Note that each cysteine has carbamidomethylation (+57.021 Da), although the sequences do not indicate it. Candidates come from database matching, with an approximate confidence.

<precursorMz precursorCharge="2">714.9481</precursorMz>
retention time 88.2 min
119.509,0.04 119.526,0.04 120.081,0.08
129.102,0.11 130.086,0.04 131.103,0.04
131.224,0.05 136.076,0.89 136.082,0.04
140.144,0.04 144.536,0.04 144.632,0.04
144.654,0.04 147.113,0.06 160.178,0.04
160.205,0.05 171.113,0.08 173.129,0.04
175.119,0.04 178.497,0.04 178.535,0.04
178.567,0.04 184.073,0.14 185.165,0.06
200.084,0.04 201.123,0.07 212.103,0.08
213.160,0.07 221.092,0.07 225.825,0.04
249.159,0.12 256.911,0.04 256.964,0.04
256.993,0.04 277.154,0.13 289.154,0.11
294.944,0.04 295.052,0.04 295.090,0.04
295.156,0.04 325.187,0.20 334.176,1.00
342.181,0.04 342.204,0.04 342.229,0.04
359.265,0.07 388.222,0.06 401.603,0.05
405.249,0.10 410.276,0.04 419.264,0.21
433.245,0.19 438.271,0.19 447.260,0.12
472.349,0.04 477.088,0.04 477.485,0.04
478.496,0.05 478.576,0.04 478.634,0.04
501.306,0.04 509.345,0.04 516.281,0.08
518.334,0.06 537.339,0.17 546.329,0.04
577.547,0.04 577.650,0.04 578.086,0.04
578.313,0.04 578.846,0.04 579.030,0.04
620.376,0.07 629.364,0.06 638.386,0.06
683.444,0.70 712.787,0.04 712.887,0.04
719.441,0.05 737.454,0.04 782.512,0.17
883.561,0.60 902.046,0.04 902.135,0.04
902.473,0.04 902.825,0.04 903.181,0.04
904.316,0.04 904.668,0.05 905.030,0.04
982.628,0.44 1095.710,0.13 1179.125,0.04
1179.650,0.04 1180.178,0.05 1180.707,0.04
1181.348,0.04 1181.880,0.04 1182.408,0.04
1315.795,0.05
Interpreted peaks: y_1 147.113, y_3 359.265, y_4 472.349, y_6 683.444, y_6++ 342.229, y_7 782.512, y_8 883.561, y_9 982.628, y_10 1095.710, y_12 1315.795, b_2 171.113, b_3 334.176, b_4 447.260, b_5 546.329, y_1-H2O 129.102, y_1-NH3 130.086, b_6-H2O 629.364, a_4 419.264, a_5 518.334, internal VT-CO 173.129, internal LV-CO 185.165, internal VT 201.123, internal PN 212.103, internal LV 213.160, internal GY 221.092, internal YL-CO 249.159, internal YL 277.154, internal PNL 325.187, internal GYLV 433.245, internal PNLL 438.271, internal PNLLV 537.339, Y immonium 136.076
Candidate: IGYLVTVPNLLVK, very strong, 99%
Molecular formula: C69H117N15O17 | Calculated mass: 1427.8752 Da | Precursor mass error: +4.5 ppm | Bonds covered: 10 of 12 | From protein: WD40 repeat-containing protein (A0A0F7SGN0) | Position in protein: 169-181 | Order not fixed by the main ion series: P8-N9, L11-V12

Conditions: Sample: Phaffia rhodozyma. Sample details: strain: CBS 6938; material: cells; time: 12 h culture; extract: K-ε-GG ubiquitin remnant peptide enrichment. Proteolytic enzyme: trypsin. For these measurements the instrument was Q Exactive HF-X and fragmentation was done by HCD.